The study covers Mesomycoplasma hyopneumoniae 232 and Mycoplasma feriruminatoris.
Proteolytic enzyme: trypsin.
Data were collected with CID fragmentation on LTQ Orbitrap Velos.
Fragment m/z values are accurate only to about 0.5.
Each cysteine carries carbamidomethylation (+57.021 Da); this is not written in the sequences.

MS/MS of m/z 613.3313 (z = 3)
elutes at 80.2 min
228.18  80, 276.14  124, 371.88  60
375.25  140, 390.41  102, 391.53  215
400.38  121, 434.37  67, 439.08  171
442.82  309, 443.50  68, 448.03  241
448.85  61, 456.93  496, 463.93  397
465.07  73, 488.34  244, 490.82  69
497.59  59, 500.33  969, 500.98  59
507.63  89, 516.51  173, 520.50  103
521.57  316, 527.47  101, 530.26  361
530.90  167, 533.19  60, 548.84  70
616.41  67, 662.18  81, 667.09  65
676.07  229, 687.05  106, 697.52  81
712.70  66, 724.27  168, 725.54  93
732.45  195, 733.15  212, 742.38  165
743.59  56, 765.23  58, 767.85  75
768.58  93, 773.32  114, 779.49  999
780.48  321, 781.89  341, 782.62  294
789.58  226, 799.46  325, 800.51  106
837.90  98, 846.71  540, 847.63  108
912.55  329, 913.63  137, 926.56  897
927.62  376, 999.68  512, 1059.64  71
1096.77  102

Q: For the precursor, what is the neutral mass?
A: 1836.972 Da, where the mass equals 3 times (m/z − 1.00728).

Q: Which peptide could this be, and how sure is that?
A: QRIESQGLFYQLVEK [99%]

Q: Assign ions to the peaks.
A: y2 276.14, b6(2+) 371.88, y3 375.25, y6(2+) 390.41, b7(2+) 400.38, b8-H2O(2+) 448.03, b8(2+) 456.93, y7(2+) 463.93, y4 488.34, y8(2+) 520.50, b9-H2O(2+) 521.57, b4 527.47, b9(2+) 530.26, y9(2+) 548.84, y5 616.41, b11-H2O(2+) 667.09, b11(2+) 676.07, b12(2+) 732.45, b6 742.38, y13-H2O(2+) 768.58, y6 779.49, y6 iso1 780.48, b13(2+) 781.89, b7 799.46, b7 iso1 800.51, b14(2+) 846.71, b8 912.55, b8 iso1 913.63, y7 926.56, y7 iso1 927.62, b9 1059.64, y9 1096.77

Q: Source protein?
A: transketolase (tktA, Q600M4, Mesomycoplasma hyopneumoniae), residues 200 to 214.

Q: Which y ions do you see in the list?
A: y2, y3, y4, y5, y6, y7, y8 and y9.

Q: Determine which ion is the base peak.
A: The ion at m/z 779.49 is y6, corresponding to the last 6 residues (YQLVEK), charge 1+.

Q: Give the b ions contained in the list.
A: b4, b6, b7, b8, b9, b11, b12, b13 and b14.